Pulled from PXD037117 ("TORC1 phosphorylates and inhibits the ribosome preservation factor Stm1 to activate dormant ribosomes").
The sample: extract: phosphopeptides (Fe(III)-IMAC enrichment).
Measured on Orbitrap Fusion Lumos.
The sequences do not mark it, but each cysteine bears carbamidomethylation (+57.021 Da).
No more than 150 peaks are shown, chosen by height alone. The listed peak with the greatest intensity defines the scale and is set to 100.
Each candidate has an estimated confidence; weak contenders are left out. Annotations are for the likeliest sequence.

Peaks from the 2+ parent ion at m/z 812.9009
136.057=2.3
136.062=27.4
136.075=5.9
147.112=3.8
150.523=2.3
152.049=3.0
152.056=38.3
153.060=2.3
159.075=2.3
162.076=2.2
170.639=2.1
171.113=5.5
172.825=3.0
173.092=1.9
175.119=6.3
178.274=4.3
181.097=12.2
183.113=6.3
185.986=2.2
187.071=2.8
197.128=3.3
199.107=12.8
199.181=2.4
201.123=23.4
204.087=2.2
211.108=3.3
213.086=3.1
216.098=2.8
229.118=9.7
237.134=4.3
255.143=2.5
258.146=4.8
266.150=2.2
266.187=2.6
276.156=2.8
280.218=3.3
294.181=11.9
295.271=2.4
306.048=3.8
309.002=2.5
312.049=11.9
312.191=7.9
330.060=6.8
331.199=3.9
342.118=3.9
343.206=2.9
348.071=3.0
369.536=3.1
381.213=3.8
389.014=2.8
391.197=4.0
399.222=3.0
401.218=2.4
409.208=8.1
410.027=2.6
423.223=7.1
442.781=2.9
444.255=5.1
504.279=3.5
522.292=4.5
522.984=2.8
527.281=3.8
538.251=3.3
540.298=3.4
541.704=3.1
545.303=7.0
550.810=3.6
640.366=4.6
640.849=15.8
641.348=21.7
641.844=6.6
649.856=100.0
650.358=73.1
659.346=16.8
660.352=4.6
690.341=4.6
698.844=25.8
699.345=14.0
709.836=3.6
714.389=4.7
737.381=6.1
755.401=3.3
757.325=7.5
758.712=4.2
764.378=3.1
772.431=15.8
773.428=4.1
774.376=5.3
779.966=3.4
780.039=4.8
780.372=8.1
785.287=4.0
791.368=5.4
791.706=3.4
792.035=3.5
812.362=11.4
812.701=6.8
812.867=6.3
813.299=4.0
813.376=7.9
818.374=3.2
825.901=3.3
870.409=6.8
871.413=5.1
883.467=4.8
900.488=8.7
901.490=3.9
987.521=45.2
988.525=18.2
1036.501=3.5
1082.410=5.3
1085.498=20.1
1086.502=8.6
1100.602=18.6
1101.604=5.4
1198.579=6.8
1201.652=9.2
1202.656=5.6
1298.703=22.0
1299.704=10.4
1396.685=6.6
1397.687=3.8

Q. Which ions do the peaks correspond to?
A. internal PT-CO = 171.113 | y1 = 175.119 | internal PT-H2O = 181.097 | internal VP = 197.128 | internal PT = 199.107 | a2 = 201.123 | b2-H2O = 211.108 | internal SQ = 216.098 | b2 = 229.118 | internal PTL-H2O = 294.181 | internal PTL = 312.191 | y2 = 342.118 | y3-H3PO4 = 343.206 | internal PTLS = 399.222 | b4-H2O = 409.208 | y4-H3PO4 = 444.255 | b5-H2O = 522.292 | internal PTLSQ = 527.281 | b5 = 540.298 | y5-H3PO4 = 545.303 | y10-H3PO4²⁺ = 550.810 | internal PTLSQL = 640.366 | y12-H3PO4²⁺ = 649.856 | y12-H3PO4²⁺ M+1 = 650.358 | y6-H3PO4 = 659.346 | y6-H3PO4 M+1 = 660.352 | y12²⁺ = 698.844 | y12²⁺ M+1 = 699.345 | b7-H2O = 737.381 | b7 = 755.401 | y6 = 757.325 | y7-H3PO4 = 772.431 | y7-H3PO4 M+1 = 773.428 | y7 = 870.409 | y7 M+1 = 871.413 | y8-H3PO4 = 900.488 | y8-H3PO4 M+1 = 901.490 | y9-H3PO4 = 987.521 | y9-H3PO4 M+1 = 988.525 | y9 = 1085.498 | y9 M+1 = 1086.502 | y10-H3PO4 = 1100.602 | y10-H3PO4 M+1 = 1101.604 | y10 = 1198.579 | y11-H3PO4 = 1201.652 | y11-H3PO4 M+1 = 1202.656 | y12-H3PO4 = 1298.703 | y12-H3PO4 M+1 = 1299.704 | y12 = 1396.685 | y12 M+1 = 1397.687

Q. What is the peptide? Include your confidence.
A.
* EVPTLSQLNTTVS[+79.9663]R (high, 95%)

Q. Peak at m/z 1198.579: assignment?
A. The ion at m/z 1198.579 is y10, corresponding to the last 10 residues (LSQLNTTVSR), charge 1+.

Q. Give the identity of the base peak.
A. m/z 649.856 is y12-H3PO4²⁺: the last 12 residues (PTLSQLNTTVSR), charge 2+ after loss of phosphoric acid.

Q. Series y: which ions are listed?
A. y1, y2, y6, y7, y9, y10 and y12.